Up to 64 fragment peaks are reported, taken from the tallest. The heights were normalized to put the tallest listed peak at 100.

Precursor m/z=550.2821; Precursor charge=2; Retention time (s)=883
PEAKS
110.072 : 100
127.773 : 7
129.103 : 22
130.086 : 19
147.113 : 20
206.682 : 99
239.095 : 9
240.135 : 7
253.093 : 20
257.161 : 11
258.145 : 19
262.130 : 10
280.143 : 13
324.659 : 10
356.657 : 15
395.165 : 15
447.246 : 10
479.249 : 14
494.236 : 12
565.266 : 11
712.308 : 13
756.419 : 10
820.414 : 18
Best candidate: AAHDVAM(ox)IQK
Confidence: almost certain
Elemental formula: C46H78N14O15S | Calculated mass: 1098.5492 Da | Cleavages seen: 7 of 9 | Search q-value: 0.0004 | Protein's organism: Pyrococcus furiosus | Measured neutral mass: 1098.550 Da
Interpreted peaks: y1 147.113, y7 820.414, y8^2+ 479.249, b3 280.143, b4 395.165, b5 494.236, b6 565.266, b7 712.308, b7^2+ 356.657, y1-18 129.103, y1-17 130.086, y2-18 257.161, y2-17 258.145, y8-64^2+ 447.246, b3-18 262.130, internal HD 253.093, immonium H 110.072

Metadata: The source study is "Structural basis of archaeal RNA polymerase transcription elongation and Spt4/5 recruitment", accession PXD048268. Sample: Pyrococcus furiosus. Recorded for this sample: strain: HisOnly; material: His-tag affinity eluate from cell lysate; genotype: plasmid expressing 6xHis-tag only; treatment: pulldown bait: His-tag only (control); time: 12 hours growth; medium: half-strength SME with yeast extract, peptone, pyruvate; setting: 95 °C, anaerobic. Proteins were subjected to digestion with trypsin. Mass spectrometer used: Q Exactive HF.